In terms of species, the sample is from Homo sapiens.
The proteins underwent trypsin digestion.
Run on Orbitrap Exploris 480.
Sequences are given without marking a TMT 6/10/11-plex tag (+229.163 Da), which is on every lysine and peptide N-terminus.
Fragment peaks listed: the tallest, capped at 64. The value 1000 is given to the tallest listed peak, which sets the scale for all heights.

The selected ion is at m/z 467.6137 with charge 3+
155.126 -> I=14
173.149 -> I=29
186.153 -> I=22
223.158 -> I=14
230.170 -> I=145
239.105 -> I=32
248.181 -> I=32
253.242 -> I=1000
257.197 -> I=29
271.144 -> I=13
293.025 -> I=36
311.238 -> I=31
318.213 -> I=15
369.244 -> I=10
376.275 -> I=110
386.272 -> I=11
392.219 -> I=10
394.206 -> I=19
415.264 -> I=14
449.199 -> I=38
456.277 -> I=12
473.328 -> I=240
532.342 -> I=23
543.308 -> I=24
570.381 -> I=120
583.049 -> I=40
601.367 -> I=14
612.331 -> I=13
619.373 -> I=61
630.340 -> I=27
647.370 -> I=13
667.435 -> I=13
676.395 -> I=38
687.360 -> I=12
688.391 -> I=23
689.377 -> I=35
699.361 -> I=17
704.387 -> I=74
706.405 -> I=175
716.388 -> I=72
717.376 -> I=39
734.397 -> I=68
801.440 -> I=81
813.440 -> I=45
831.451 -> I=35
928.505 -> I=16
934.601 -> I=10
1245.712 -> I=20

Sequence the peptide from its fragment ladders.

The precursor has m/z 467.6137 and charge 3+, which gives a neutral mass of 1399.819 Da.

y series | from C-terminus | start H2O + H+ (19.018):
y1 376.275: +357.257 = K(+229.16)
y2 473.328: +97.053 = P
y3 570.381: +97.053 = P
y4 667.435: +97.054 = P
Subtracting the last y ion from MH+: 733.39 = an open gap

b series | from N-terminus | start H+ (1.007):
b1 386.272: +385.265 = R with the terminal +229.16
b(n) 647.370: +261.098 = possibly F + N, or M(+15.99) + N
b(n) 734.397: +87.027 = S
b(n) 831.451: +97.054 = P
b(n) 928.505: +97.054 = P
Final b -> MH+ less water: 454.31 = possibly K(+229.16) + P

What the steps support is R[gap 261.098]SPPPK; they leave the rest open.

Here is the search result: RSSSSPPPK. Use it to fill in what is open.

SSS weighs 261.096, for the gap of 261.098.
Total: 1399.819 Da calculated, 1399.819 Da from the precursor.

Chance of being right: 0.99
Fragment assignments: y2 473.328 | a5 706.405 | intact tag 230.170 | y3 570.381 | y1 376.275 | b5-H2O 716.388 | b5 734.397 | a4 619.373 | b6-H2O 813.440 | b5-NH3 717.376 | b6 831.451 | b4-NH3 630.340 | b3-NH3 543.308 | a3 532.342 | b7 928.505 | y4 667.435 | b4 647.370 | b2-NH3 456.277 | b1 386.272